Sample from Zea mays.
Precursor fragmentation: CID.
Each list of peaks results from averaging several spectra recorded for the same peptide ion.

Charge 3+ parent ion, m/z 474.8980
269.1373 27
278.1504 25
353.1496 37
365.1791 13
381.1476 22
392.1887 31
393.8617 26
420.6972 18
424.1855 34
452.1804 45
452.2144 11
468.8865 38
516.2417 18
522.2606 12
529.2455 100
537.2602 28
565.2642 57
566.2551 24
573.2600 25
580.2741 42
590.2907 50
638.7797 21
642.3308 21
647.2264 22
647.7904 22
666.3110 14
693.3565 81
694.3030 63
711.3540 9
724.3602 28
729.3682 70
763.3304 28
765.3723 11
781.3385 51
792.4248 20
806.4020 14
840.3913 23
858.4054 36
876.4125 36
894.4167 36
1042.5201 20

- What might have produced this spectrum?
  GADHALESLHNMK, probability 99%

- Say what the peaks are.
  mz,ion
278.1504,y2
353.1496,a4
365.1791,y6++
381.1476,b4
392.1887,y3
393.8617,y10+++
420.6972,y7-H2O++
424.1855,a5
452.1804,b5
452.2144,int. SLHN
468.8865,parent-H2O+++
516.2417,b10++
529.2455,y4
565.2642,b6
573.2600,b11++
590.2907,y10++
638.7797,b12++
642.3308,y5
666.3110,a7
694.3030,b7
711.3540,y6-H2O
729.3682,y6
763.3304,b8-H2O
781.3385,b8
840.3913,y7-H2O
858.4054,y7
876.4125,b9-H2O
894.4167,b9
1042.5201,y9